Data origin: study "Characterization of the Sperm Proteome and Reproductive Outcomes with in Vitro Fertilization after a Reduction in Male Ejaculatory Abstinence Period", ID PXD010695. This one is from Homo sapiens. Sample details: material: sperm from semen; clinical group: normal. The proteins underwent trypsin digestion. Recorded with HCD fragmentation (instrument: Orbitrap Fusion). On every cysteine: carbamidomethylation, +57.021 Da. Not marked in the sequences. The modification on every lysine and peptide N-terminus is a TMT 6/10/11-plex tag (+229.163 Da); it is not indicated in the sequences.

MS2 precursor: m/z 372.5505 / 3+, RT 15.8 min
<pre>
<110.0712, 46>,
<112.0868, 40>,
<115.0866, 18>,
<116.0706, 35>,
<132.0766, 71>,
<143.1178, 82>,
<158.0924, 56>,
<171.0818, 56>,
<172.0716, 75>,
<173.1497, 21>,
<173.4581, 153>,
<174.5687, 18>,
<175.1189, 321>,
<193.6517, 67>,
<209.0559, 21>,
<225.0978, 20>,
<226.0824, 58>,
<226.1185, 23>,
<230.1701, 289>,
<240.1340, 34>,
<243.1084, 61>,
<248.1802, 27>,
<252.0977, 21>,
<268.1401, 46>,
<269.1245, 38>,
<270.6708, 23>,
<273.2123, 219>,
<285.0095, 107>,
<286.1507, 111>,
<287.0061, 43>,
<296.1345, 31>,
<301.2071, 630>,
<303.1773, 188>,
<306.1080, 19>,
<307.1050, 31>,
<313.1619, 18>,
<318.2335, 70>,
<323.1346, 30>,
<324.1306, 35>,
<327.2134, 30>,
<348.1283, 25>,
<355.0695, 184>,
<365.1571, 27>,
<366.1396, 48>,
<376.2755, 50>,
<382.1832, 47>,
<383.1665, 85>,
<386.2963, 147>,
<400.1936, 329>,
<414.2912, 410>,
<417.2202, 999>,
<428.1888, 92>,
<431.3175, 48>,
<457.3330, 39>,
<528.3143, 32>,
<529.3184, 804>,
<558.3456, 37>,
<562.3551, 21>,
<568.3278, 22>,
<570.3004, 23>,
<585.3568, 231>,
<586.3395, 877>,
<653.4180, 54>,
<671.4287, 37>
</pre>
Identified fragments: {"175.1189": "y1", "303.1773": "y2", "417.2202": "y3", "301.2071": "b1", "414.2912": "b2", "529.3184": "b3", "586.3395": "b4", "158.0924": "y1-NH3", "286.1507": "y2-NH3", "400.1936": "y3-NH3", "570.3004": "y5-NH3", "568.3278": "b4-H2O", "273.2123": "a1", "386.2963": "a2", "558.3456": "a4", "243.1084": "int. NQ", "112.0868": "imm. R-NH3", "230.1701": "whole tag"}
Peptide: AIDGINQR [99%]
Mods: only the fixed ones | Error: -0.1 ppm | Explained intensity: 70% | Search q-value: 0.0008 | Organism: Homo sapiens | Residues whose order the peaks leave open: none